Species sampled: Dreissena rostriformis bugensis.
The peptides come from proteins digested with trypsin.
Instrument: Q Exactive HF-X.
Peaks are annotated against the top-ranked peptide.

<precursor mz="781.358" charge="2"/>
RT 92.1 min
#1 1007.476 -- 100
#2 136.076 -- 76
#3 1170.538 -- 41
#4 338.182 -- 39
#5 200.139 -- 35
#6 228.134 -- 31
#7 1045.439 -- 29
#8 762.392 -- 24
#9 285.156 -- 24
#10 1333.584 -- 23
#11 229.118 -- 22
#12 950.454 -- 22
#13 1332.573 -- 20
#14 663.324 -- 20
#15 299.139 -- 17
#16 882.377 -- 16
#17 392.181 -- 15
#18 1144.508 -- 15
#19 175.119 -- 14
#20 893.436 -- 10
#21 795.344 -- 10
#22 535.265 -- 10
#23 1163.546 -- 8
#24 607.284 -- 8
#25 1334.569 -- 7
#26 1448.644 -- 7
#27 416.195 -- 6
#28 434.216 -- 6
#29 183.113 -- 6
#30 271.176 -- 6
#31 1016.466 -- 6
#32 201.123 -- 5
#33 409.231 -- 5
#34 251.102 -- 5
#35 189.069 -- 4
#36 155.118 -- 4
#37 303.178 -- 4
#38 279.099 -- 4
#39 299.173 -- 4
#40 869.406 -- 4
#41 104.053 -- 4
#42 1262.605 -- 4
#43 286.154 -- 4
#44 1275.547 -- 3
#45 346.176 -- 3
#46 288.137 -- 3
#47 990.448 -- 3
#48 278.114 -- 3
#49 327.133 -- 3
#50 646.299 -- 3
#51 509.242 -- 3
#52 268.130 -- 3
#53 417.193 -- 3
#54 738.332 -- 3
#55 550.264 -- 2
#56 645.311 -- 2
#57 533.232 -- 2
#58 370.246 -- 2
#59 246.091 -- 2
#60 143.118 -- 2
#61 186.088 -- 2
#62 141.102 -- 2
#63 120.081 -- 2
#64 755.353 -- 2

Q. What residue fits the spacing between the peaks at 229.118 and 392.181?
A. The step is 163.063; tyrosine (Y) has residue mass 163.063 and matches it.

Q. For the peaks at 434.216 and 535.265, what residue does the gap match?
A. With a residue mass of 101.048, threonine (T) matches the gap of 101.049.

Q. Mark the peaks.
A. 104.05: imm M | 136.08: imm Y | 175.12: y(1) | 189.07: int. GM | 200.14: int. VQ-28 | 201.12: a(2) | 228.13: int. VQ | 229.12: b(2) | 246.09: int. GGM | 251.10: int. DY-28 | 278.11: int. YGG | 279.10: int. DY | 286.15: y(2)-17 | 288.14: int. GMV | 299.14: int. YY-28 | 303.18: y(2) | 327.13: int. YY | 392.18: b(3) | 416.20: int. GMVQ | 417.19: y(3)-17 | 434.22: y(3) | 535.27: y(4) | 645.31: y(5)-18 | 646.30: y(5)-17 | 663.32: y(5) | 762.39: y(6) | 893.44: y(7) | 950.45: y(8) | 990.45: y(9)-17 | 1007.48: y(9) | 1170.54: y(10)

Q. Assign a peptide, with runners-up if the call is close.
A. IDYYGGMVQTMQR (prob. 99%)